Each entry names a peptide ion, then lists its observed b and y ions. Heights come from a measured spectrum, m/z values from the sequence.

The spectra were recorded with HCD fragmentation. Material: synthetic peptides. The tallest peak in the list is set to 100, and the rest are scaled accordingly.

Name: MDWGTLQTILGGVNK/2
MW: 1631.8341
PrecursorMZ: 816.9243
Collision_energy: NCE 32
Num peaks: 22
147.1128 11 y1
247.0747 29 b2
261.1557 51 y2
360.2242 7 y3
417.2456 22 y4
433.1540 15 b3
474.2671 100 y5
490.1755 24 b4
587.3511 79 y6
591.2231 15 b5
693.8906 10 y13++
700.4352 38 y7
704.3073 10 b6
801.4828 76 y8
832.3658 4 b7
929.5414 69 y9
933.4135 4 b8
1042.6255 60 y10
1143.6732 33 y11
1200.6947 67 y12
1386.7739 11 y13
1501.8009 7 y14

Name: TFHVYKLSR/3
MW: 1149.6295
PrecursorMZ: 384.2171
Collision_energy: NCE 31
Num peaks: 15
175.1190 22 y1
188.1212 2 y3++
249.1234 3 b2
252.1686 4 y4++
262.1510 45 y2
333.7003 5 y5++
375.2350 72 y3
383.2345 6 y6++
386.1823 37 b3
451.7640 47 y7++
485.2507 10 b4
503.3300 33 y4
525.2982 9 y8++
666.3933 100 y5
765.4617 58 y6

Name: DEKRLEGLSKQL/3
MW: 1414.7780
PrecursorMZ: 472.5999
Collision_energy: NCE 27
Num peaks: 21
132.1019 16 y1
245.0768 14 b2
260.1605 14 y2
265.1401 4 b4++
321.6821 2 b5++
386.2034 12 b6++
388.2554 4 y3
471.2562 10 b8++
475.2875 12 y4
514.7722 16 b9++
522.3140 12 y9++
578.8196 100 b10++
586.3615 42 y10++
642.3569 2 b5
642.8489 18 b11++
645.3930 10 y6
650.8828 4 y11++
771.3995 4 b6
774.4356 10 y7
941.5051 6 b8
1028.5371 6 b9

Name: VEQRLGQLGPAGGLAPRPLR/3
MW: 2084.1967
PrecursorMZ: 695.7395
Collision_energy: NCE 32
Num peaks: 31
175.1190 100 y1
229.1183 18 b2
319.7085 24 y5++
355.2270 12 y6++
357.1768 12 b3
385.2558 41 y3
440.2798 6 y8++
468.7905 12 y9++
491.2774 12 b9++
513.2780 29 b4
552.8354 47 y11++
575.3224 12 b11++
581.3462 94 y12++
626.3621 12 b5
632.3439 18 b13++
637.8882 41 y13++
638.4097 53 y5
683.3835 12 b6
709.4468 12 y6
724.4044 12 b15++
730.4282 100 y15++
786.9703 71 y16++
811.4421 35 b7
850.9814 18 b17++
924.5261 29 b8
929.0501 12 y18++
936.5737 12 y9
956.0498 82 b19++
981.5476 88 b9
1161.6851 6 y12
1263.6804 12 b13

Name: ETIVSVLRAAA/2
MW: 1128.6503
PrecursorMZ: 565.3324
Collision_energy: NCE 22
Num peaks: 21
161.0921 7 y2
231.0975 14 b2
232.1292 5 y3
344.1816 26 b3
388.2303 16 y4
393.7452 6 y8++
443.2500 20 b4
449.7715 5 b8++
450.2873 8 y9++
485.2900 20 b9++
501.3144 36 y5
520.8086 22 b10++
530.2820 5 b5
600.3828 22 y6
629.3505 3 b6
687.4148 100 y7
742.4345 2 b7
786.4832 46 y8
898.5356 5 b8
899.5673 15 y9
969.5728 5 b9

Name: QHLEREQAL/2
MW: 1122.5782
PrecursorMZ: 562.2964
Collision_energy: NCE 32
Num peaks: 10
132.1019 9 y1
203.1390 9 y2
266.1248 12 b2
379.2088 5 b3
397.2012 21 b6++
496.7491 14 b8++
498.2671 25 y8++
616.3413 12 y5
745.3839 41 y6
858.4680 100 y7

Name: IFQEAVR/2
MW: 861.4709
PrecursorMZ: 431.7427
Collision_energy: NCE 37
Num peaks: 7
175.1190 54 y1
261.1598 5 b2
274.1874 10 y2
345.2245 44 y3
474.2671 52 y4
602.3256 100 y5
749.3940 64 y6

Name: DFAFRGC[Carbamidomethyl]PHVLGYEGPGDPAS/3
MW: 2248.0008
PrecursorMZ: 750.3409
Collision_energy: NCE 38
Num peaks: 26
106.0499 3 y1
177.0870 5 y2
263.1026 10 b2
274.1397 68 y3
334.1397 5 b3
389.1667 2 y4
427.6843 3 b7++
476.2107 2 b8++
543.2409 3 y6
544.7402 100 b9++
594.2744 36 b10++
600.2624 1 y7
637.3093 7 b5
650.8164 20 b11++
679.3271 30 b12++
694.3307 4 b6
760.8588 7 b13++
825.3801 8 b14++
853.8908 11 b15++
854.3614 29 b7
951.4141 2 b8
988.4414 5 b18++
1088.4730 12 b9
1161.5422 1 y12
1187.5415 7 b10
1300.6255 2 b11

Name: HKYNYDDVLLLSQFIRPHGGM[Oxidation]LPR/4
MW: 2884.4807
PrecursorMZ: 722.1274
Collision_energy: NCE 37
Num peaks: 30
175.1190 17 y1
266.1612 17 b2
272.1717 14 y2
385.2558 5 y3
411.1825 12 b6++
429.2245 6 b3
440.7265 3 y8++
468.6960 64 b7++
518.2302 34 b8++
542.2962 3 y14+++
543.2674 3 b4
574.7722 11 b9++
631.3142 5 b10++
646.3341 5 y6
648.8533 22 y11++
706.3307 11 b5
712.8826 28 y12++
747.3919 8 b18+++
756.3986 100 y13++
785.4062 3 b20+++
812.9407 73 y14++
821.3577 14 b6
869.4827 41 y15++
880.4458 14 y8
926.0247 17 y16++
936.3846 34 b7
975.5590 3 y17++
1035.4530 34 b8
1148.5371 27 b9
1261.6212 8 b10

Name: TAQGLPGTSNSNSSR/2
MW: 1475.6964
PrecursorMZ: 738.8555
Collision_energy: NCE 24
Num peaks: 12
173.0921 2 b2
301.1506 4 b3
358.1721 8 b4
471.2562 24 b5
503.7310 9 y10++
560.2731 2 y11++
652.8131 8 y13++
751.3329 3 y7
909.4020 3 y9
1006.4548 100 y10
1119.5389 2 y11
1176.5603 8 y12